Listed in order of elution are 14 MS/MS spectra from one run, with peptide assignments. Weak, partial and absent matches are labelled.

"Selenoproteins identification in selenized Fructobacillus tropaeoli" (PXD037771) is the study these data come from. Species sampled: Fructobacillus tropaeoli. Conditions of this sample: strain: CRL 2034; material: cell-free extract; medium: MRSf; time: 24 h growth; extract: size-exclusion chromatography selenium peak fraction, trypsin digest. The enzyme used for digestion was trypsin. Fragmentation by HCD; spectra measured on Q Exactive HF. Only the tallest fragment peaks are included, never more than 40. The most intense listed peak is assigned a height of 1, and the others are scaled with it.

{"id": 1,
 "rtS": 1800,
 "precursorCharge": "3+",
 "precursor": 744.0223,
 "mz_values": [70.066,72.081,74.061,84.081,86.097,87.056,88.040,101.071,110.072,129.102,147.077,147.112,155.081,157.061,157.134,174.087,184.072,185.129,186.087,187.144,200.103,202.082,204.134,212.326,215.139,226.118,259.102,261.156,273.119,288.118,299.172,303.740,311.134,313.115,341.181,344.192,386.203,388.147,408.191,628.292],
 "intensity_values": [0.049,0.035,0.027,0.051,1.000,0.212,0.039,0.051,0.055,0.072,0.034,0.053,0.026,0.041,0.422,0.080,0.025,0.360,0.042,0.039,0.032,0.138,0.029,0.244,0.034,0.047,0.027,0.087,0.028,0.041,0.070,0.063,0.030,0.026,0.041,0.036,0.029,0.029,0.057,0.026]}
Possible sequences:
* LANSGETLSTPQHQEEVM[Oxidation]GGK via the M+1 peak (confidence 0.85)
Modified residues: oxidation on M18
Bond coverage: 8 of 20
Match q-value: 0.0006
Protein match: Ribokinase (rbsK, A0A3F3H2J9)
Species: Fructobacillus tropaeoli
Peak assignments: 86.097 immonium L/I, 157.134 a2, 185.129 b2, 87.056 immonium N, 202.082 internal NS, 261.156 y3, 174.087 internal NS-CO, 129.102 y1-H2O, 299.172 b3, 408.191 y4, 110.072 immonium H, 147.112 y1, 84.081 immonium K-NH3, 101.071 immonium Q, 70.066 immonium P, 226.118 internal PQ, 186.087 internal AN, 288.118 internal GET, 187.144 internal TL-CO, 344.192 y4-CH4SO, 72.081 immonium V, 215.139 internal TL, 388.147 internal NSGE, 204.134 y2, 386.203 b4, 273.119 internal ANS, 259.102 internal NSG, 74.061 y1++, 628.292 y11++, 184.072 internal NS-H2O

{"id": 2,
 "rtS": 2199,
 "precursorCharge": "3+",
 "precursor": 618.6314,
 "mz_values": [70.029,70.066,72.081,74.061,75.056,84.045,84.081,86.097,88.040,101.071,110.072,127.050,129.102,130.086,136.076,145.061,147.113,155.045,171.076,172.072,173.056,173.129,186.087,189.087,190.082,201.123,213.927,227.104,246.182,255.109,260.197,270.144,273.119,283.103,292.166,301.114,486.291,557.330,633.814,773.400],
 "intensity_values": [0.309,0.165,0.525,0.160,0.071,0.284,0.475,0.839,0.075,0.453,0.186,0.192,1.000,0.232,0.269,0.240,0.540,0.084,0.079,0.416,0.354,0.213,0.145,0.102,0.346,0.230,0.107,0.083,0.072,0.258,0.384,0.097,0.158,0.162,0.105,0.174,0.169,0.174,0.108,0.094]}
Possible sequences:
* N[Deamidated]GQSTVSDYKTDAPELK (confidence 0.80)
* NGQ[Deamidated]STVSDYKTDAPELK (confidence 0.05)
Peak assignments (top candidate): 129.102 y1-H2O, 86.097 immonium L/I, 147.113 y1, 72.081 immonium V, 84.081 immonium K-NH3, 101.071 immonium Q, 260.197 y2, 173.056 b2, 84.045 immonium E-H2O, 136.076 immonium Y, 145.061 a2, 130.086 y1-NH3, 201.123 internal TV, 173.129 internal TV-CO, 301.114 b3, 557.330 y5, 486.291 y4, 70.066 immonium P, 283.103 b3-H2O, 74.061 y1++, 273.119 a3, 186.087 internal GQ, 633.814 y11++, 292.166 internal YK, 189.087 internal ST, 773.400 y7, 155.045 b2-H2O, 227.104 internal PE, 171.076 internal ST-H2O, 88.040 a1

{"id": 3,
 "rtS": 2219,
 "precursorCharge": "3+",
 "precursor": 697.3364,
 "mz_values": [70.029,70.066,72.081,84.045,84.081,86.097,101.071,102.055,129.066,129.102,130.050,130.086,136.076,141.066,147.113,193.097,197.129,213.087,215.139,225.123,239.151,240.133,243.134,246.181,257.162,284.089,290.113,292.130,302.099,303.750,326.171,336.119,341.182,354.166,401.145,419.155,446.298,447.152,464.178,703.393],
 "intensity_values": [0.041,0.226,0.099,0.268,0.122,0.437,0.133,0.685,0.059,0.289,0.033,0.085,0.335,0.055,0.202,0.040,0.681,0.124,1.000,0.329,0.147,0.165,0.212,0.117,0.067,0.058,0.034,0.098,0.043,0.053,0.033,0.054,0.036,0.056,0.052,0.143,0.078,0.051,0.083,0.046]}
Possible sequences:
* ELEN[Deamidated]GYQKPDPDQESLVK (confidence 0.65)
Peak assignments: 215.139 a2, 102.055 a1, 86.097 immonium L/I, 136.076 immonium Y, 225.123 b2-H2O, 129.102 y1-H2O, 84.045 immonium E-H2O, 70.066 immonium P, 243.134 b2, 147.113 y1, 101.071 immonium Q, 213.087 internal PD, 84.081 immonium K-NH3, 246.181 y2, 72.081 immonium V, 292.130 internal YQ, 130.086 y1-NH3, 464.178 internal N[Deamidated]GYQ, 446.298 y4, 257.162 internal QK, 284.089 internal EN[Deamidated]G-H2O, 354.166 b3-H2O, 336.119 internal N[Deamidated]GY, 703.393 y6, 302.099 internal EN[Deamidated]G, 341.182 internal KPD

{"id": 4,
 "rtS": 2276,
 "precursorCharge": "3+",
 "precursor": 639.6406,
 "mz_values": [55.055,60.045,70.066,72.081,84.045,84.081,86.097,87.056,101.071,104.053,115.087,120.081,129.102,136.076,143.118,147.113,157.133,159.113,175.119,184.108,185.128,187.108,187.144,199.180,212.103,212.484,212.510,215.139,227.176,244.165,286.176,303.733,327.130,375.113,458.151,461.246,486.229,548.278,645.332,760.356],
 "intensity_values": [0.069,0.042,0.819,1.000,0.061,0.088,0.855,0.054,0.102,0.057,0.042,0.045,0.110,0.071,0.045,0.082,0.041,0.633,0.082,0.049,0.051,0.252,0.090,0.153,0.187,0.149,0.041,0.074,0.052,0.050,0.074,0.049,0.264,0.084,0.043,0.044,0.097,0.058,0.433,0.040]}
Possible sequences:
* SVSDGDTIAVPNDPSNTAR via the M+1 peak (confidence 0.90)
Modified residues: none
Bond coverage: 7 of 18
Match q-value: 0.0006
Protein match: Periplasmic component/surface antigen (NlpA) (R53137_KAKDMLNK_00008, A0ABN9YK81)
Species: Fructobacillus tropaeoli
Peak assignments: 72.081 immonium V, 86.097 immonium L/I, 70.066 immonium P, 159.113 a2, 645.332 y6, 327.130 internal PND, 187.108 b2, 212.103 internal PN, 486.229 y9++, 187.144 internal TI-CO, 375.113 internal SDGD, 175.119 y1, 215.139 internal TI, 286.176 internal TIA, 548.278 y5, 87.056 immonium N, 185.128 internal IA, 184.108 internal PN-CO, 461.246 y4, 60.045 a1, 157.133 internal IA-CO, 760.356 y7

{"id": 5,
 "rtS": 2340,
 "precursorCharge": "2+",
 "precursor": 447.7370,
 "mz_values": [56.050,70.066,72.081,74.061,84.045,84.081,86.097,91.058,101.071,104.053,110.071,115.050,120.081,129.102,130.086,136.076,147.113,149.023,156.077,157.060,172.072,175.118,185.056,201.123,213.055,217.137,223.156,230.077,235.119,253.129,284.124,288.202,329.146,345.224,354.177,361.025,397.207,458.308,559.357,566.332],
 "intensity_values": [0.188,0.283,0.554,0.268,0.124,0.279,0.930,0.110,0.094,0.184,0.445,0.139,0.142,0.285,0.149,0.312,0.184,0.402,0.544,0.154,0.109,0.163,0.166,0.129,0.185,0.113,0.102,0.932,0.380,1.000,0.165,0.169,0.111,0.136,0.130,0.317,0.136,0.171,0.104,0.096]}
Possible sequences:
* DNVLVTPH (confidence 0.98)
Modified residues: none
Bond coverage: 5 of 7
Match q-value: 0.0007
Protein match: D-lactate dehydrogenase (FTRO_0060350, A0A3F3HFV6)
Species: Fructobacillus tropaeoli
Cleavage: one end was not made by the enzyme
Peak assignments: 253.129 y2, 230.077 b2, 86.097 immonium L/I, 72.081 immonium V, 156.077 y1, 110.071 immonium H, 235.119 y2-H2O, 70.066 immonium P, 74.061 immonium T, 354.177 y3, 201.123 internal VT, 329.146 b3, 566.332 y5

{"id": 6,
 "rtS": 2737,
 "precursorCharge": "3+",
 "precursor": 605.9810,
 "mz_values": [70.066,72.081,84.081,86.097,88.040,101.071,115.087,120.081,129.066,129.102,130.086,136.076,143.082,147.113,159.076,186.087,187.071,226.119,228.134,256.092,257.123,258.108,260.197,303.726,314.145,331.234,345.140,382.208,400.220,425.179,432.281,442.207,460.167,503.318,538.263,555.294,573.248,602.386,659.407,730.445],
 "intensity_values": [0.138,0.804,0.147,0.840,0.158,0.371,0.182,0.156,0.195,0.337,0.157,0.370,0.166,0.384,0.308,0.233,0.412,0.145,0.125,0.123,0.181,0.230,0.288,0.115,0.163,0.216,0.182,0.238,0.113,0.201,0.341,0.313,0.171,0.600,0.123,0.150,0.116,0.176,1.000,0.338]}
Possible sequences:
* AGQGQIDSAADAAGVATALK via the M+1 peak (confidence 0.99)
Modified residues: none
Bond coverage: 12 of 19
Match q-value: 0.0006
Protein match: Exopolysaccharide export protein/domain GumC/Wzc1 (GumC) (R53137_KAKDMLNK_00104, A0ABN9YNG7)
Species: Fructobacillus tropaeoli
Peak assignments: 659.407 y7, 86.097 immonium L/I, 72.081 immonium V, 503.318 y5, 187.071 internal AD, 147.113 y1, 101.071 a2, 432.281 y4, 730.445 y8, 129.102 y1-H2O, 442.207 b5, 159.076 internal SA, 260.197 y2, 186.087 internal GQ, 258.108 internal AAD, 331.234 y3, 425.179 b5-NH3, 129.066 b2, 345.140 internal DSAA, 115.087 internal AA-CO, 257.123 b3, 602.386 y6, 143.082 internal AA, 314.145 b4, 88.040 immonium D, 130.086 y1-NH3, 84.081 immonium K-NH3, 228.134 internal AGV, 538.263 b6-NH3

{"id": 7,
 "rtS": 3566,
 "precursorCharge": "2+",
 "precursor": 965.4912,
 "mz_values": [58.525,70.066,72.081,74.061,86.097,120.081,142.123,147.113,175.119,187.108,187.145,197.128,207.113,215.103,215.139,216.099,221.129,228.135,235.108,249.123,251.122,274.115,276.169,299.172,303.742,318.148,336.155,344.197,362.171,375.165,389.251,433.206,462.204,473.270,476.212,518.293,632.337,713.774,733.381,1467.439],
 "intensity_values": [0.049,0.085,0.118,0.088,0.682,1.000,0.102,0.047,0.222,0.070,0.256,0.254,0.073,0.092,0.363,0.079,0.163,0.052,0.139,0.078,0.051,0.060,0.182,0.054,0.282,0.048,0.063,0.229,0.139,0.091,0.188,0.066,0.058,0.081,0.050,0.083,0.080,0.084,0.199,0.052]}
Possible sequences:
* ITFSGTNTFNITNELTR via the M+1 peak (confidence 0.90)
Modified residues: none
Bond coverage: 7 of 16
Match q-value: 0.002
Protein match: Exopolysaccharide export protein/domain GumC/Wzc1 (GumC) (R53137_KAKDMLNK_00104, A0ABN9YNG7)
Species: Fructobacillus tropaeoli
Peak assignments: 120.081 immonium F, 86.097 immonium L/I, 215.139 b2, 187.145 a2, 197.128 b2-H2O, 344.197 b3-H2O, 175.119 y1, 733.381 y6, 389.251 y3, 276.169 y2, 221.129 internal TF-CO, 235.108 internal FS, 74.061 immonium T, 518.293 y4, 632.337 y5, 216.099 internal TN, 249.123 internal TF, 207.113 internal FS-CO, 336.155 internal TFS, 228.135 internal NI, 318.148 internal TFS-H2O

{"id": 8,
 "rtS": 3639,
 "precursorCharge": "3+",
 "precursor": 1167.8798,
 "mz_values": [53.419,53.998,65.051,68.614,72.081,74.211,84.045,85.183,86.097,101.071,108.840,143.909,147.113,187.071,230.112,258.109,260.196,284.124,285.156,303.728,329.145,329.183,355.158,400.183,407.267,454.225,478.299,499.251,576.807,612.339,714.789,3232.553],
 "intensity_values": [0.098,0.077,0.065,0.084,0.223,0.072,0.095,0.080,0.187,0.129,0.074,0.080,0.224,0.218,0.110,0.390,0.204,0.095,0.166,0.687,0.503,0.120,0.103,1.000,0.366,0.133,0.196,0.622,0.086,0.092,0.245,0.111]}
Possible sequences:
* DAAAAVIDSDANAQVTQVQGMTNM[Oxidation]SSDDQAAFLK via the M+2 peak (confidence 0.55)
* DAAAAVIDSDANAQVTQVQGM[Oxidation]TNMSSDDQAAFLK via the M+2 peak (confidence 0.30)
Same sequence; the site is what is uncertain.
Protein match: Exopolysaccharide export protein/domain GumC/Wzc1 (GumC) (R53137_KAKDMLNK_00104, A0ABN9YNG7)
Species: Fructobacillus tropaeoli
Peak assignments (top candidate): 400.183 b5, 499.251 b6, 329.145 b4, 258.109 b3, 407.267 y3, 147.113 y1, 72.081 immonium V, 187.071 b2, 260.196 y2, 478.299 y4, 86.097 immonium L/I, 285.156 internal VQG, 454.225 y8++, 101.071 immonium Q, 329.183 internal QVT, 230.112 a3, 84.045 immonium Q-NH3, 612.339 b7

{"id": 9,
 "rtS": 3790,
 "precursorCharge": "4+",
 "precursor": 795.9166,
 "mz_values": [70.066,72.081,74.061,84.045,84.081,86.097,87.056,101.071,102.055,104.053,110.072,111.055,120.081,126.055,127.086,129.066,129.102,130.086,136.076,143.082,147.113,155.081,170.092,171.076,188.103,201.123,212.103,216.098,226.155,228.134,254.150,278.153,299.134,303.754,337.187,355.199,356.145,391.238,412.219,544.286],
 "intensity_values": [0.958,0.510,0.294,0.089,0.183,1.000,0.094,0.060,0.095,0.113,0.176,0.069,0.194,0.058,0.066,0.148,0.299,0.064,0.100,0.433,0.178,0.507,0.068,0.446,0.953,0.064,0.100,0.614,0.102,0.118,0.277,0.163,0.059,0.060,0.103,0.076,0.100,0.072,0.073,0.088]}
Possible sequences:
* NTPGVTGFLGSHGAGSKPNSLLPEEVELLMK via the M+1 peak (confidence 0.60)
Peak assignments: 86.097 immonium L/I, 70.066 immonium P, 188.103 a2, 216.098 b2, 72.081 immonium V, 155.081 internal PG, 129.102 y1-H2O, 74.061 y1++, 254.150 internal PGV, 120.081 immonium F, 84.081 immonium K-NH3, 147.113 y1, 110.072 immonium H, 278.153 y2, 129.066 internal GA, 104.053 immonium M, 226.155 internal KP, 356.145 internal PEE, 212.103 internal PN, 102.055 immonium E, 87.056 a1, 84.045 immonium E-H2O, 544.286 y9++, 355.199 internal TPGV, 412.219 internal PNSL, 391.238 y3, 127.086 internal PG-CO, 201.123 internal VT, 130.086 y1-NH3, 101.071 internal GA-CO, 299.134 internal PNS

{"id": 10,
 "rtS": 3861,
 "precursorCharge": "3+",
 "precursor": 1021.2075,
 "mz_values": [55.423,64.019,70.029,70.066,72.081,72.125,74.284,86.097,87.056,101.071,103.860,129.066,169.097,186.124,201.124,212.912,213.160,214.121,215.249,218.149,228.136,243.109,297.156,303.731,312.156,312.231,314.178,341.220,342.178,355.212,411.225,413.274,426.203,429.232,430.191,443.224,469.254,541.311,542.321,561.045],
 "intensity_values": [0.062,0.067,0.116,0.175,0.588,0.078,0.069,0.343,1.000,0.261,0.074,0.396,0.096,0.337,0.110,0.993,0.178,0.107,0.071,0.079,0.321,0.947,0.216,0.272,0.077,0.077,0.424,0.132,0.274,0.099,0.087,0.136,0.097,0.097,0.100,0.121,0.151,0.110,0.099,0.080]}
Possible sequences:
* GANVTDITVLVVAADDGVQPQTIEAINHAK via the M+2 peak (confidence 0.60)
Peak assignments: 87.056 immonium N, 243.109 b3, 72.081 immonium V, 129.066 b2, 86.097 immonium L/I, 342.178 b4, 101.071 a2, 70.066 immonium P, 469.254 y4, 413.274 internal TVLV, 341.220 internal VVAA, 443.224 b5, 201.124 y2-NH3, 430.191 internal NVTD, 355.212 y3, 429.232 internal VTDI, 426.203 b5-NH3, 218.149 y2, 312.231 internal VLV

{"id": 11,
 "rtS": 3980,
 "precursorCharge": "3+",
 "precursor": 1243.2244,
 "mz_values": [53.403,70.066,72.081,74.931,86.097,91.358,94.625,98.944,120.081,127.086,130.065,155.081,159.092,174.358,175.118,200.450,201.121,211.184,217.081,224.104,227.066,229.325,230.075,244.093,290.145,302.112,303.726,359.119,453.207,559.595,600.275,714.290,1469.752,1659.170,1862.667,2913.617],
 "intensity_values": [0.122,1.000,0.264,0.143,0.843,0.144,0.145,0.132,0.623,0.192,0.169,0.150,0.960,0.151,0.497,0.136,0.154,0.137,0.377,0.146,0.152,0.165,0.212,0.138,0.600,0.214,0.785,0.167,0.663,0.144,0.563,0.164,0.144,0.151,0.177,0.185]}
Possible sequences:
* TDLPAGHVYEVEDNFWDIGEGPSGPDSEIFYDR via the M+1 peak (confidence 0.60)
Peak assignments: 70.066 immonium P, 159.092 immonium W, 86.097 immonium L/I, 453.207 y3, 120.081 immonium F, 290.145 y2, 600.275 y4, 175.118 y1, 217.081 b2, 72.081 immonium V, 302.112 internal WD, 230.075 internal DN, 127.086 internal GP-CO, 359.119 internal EDN, 155.081 internal GP, 244.093 internal GEG

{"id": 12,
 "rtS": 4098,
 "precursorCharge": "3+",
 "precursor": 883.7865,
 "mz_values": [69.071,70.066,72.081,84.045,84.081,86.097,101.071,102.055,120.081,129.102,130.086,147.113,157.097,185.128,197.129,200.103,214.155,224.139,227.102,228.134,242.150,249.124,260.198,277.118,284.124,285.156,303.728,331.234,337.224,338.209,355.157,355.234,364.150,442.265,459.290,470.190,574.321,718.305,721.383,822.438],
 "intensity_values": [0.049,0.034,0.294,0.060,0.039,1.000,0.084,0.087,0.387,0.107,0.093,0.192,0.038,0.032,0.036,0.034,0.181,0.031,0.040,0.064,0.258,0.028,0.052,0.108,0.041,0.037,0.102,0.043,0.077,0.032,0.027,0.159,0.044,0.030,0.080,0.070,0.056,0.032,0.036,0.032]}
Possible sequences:
* QILPEGADTSFEIAGVQATFN[Deamidated]QAIK (confidence 0.90)
Modified residues: deamidation on N21
Bond coverage: 9 of 24
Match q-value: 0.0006
Protein match: Threonine dehydrogenase or Mannitol dehydrogenase (Mdh) (R53137_KAKDMLNK_00044, A0ABM9MLB9)
Species: Fructobacillus tropaeoli
Peak assignments: 86.097 immonium L/I, 120.081 immonium F, 72.081 immonium V, 242.150 b2, 147.113 y1, 214.155 a2, 355.234 b3, 277.118 internal FE, 129.102 y1-H2O, 130.086 y1-NH3, 102.055 immonium E, 101.071 a1, 459.290 y4, 337.224 b3-H2O, 470.190 internal PEGAD, 228.134 internal VQ, 84.045 immonium E-H2O, 574.321 y5, 260.198 y2, 364.150 internal SFE, 331.234 y3, 284.124 internal PEG, 227.102 internal PE, 84.081 immonium K-NH3, 157.097 internal GV, 285.156 internal GVQ, 721.383 y6, 70.066 immonium P, 200.103 internal QA, 185.128 internal IA, 338.209 b3-NH3, 822.438 y7, 224.139 b2-H2O, 442.265 y4-NH3, 249.124 internal TF

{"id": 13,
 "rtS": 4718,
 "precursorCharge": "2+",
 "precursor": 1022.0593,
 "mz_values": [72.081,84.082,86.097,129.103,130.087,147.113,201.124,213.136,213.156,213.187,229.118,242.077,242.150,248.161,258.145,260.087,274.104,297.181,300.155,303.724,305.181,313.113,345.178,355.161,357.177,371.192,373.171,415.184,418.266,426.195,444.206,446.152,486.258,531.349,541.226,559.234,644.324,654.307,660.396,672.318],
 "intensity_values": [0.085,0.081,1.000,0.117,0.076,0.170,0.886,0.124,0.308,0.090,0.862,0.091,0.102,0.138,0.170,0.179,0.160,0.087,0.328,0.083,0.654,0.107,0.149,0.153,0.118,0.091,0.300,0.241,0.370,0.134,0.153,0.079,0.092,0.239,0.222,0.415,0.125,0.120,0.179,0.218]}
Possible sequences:
* DLADSGILQELNIELLGTK via the M+1 peak (confidence 0.98)
Modified residues: none
Bond coverage: 11 of 18
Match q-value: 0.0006
Protein match: Carbamoyl phosphate synthase large chain (carB, A0ABM9MYW1)
Species: Fructobacillus tropaeoli
Peak assignments: 86.097 immonium L/I, 201.124 a2, 229.118 b2, 305.181 y3, 559.234 b6, 418.266 y4, 300.155 b3, 373.171 internal DSGI, 415.184 b4, 531.349 y5, 541.226 b6-H2O, 672.318 b7, 660.396 y6, 260.087 internal DSG, 147.113 y1, 258.145 internal SGI, 274.104 internal ADS, 248.161 y2, 644.324 a7, 654.307 b7-H2O, 357.177 internal ELN, 129.103 y1-H2O, 242.150 internal LQ, 242.077 internal DSG-H2O, 371.192 internal LQE, 84.082 immonium K-NH3, 130.087 y1-NH3

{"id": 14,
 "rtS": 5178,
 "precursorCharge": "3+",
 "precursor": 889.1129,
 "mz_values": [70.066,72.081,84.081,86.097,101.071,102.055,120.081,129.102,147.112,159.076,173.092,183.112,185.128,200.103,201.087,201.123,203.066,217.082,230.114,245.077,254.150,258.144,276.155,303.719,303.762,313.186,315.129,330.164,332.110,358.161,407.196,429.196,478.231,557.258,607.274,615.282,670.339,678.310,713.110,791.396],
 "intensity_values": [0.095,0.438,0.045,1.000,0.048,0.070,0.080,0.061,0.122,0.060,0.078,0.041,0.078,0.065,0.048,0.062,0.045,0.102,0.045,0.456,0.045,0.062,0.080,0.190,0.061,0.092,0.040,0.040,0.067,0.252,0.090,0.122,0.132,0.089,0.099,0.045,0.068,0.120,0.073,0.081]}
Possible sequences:
* DEIAQIASISAASDEVGSLIAEAM[Oxidation]EK via the M+1 peak (confidence 0.70)
Peak assignments: 86.097 immonium L/I, 245.077 b2, 72.081 immonium V, 358.161 b3, 147.112 y1, 429.196 b4, 217.082 a2, 313.186 internal IAQ, 557.258 b5, 276.155 y2, 185.128 internal IA, 173.092 internal AE-CO, 102.055 immonium E, 670.339 b6, 332.110 internal SDE, 200.103 internal AQ, 258.144 y2-H2O, 201.123 internal SI, 129.102 y1-H2O, 159.076 internal AS, 101.071 immonium Q, 201.087 internal AE, 230.114 internal SAA, 84.081 immonium K-NH3, 203.066 internal SD, 183.112 internal SI-H2O, 330.164 a3